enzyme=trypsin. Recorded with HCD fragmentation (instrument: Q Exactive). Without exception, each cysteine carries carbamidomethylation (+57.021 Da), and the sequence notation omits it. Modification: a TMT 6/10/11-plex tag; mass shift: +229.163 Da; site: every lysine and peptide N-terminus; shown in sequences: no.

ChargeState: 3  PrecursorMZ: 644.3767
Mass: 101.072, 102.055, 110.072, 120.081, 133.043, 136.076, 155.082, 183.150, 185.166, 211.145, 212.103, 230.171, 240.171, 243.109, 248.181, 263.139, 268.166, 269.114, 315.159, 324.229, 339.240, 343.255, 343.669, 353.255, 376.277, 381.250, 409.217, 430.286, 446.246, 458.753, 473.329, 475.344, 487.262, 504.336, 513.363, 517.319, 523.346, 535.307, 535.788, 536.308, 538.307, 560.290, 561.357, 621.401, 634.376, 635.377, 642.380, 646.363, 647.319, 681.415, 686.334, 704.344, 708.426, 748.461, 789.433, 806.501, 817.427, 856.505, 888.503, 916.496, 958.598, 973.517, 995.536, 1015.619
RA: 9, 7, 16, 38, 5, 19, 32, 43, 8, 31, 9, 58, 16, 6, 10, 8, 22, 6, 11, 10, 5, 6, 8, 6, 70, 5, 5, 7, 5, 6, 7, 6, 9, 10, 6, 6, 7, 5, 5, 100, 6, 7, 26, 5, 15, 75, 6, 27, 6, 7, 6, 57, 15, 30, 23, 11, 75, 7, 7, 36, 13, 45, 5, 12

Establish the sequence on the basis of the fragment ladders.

The precursor at m/z 644.3767 with charge 3+ has a neutral mass of 1930.108 Da.

y ladder, starting at 19.018 for water plus a proton, read from the C-terminus:
y1 376.277: +357.259 = K(+229.16)
y2 536.308: +160.031 = C(+57.02)
y3 635.377: +99.069 = V
y4 748.461: +113.084 = L/I
y6 958.598: +210.137 = a gap that fits L/I + P (order open)
y7 1015.619: +57.021 = G
From the end of the y ladder to the whole peptide (MH+): 915.50 = an unassigned stretch

b ions read from the N-terminal end; the starting point is a proton (1.007):
b2 446.246: +445.239 = a gap that fits D + T, or E + S, after taking off the terminal +229.16 (order open)
b3 560.290: +114.044 = N
b4 647.319: +87.029 = S
b5 704.344: +57.025 = G
b6 817.427: +113.083 = L/I
b7 916.496: +99.069 = V
b8 973.517: +57.021 = G

From these steps alone: [445.239 Da]NSGLVG[210.137 Da]LVCK. L = Leu or Ile.

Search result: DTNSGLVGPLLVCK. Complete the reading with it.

(tmt)-DT accounts for the 445.239 gap (calc. 445.238).
PL accounts for the 210.137 gap (calc. 210.137).
The peptide's calculated mass is 1930.096 Da.

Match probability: 99%
Fragment ions: y1 = 376.277, y2 = 536.308, y3 = 635.377, y4 = 748.461, y6 = 958.598, y7 = 1015.619, b2 = 446.246, b3 = 560.290, b4 = 647.319, b5 = 704.344, b6 = 817.427, b7 = 916.496, b8 = 973.517, b5-H2O = 686.334, a6 = 789.433, a7 = 888.503, internal-GP = 155.082, internal-PL-CO = 183.150, internal-PL = 211.145, internal-GPL = 268.166, internal-PLL = 324.229, internal-GPLL = 381.250, Imm-C(cam) = 133.043, whole tag = 230.171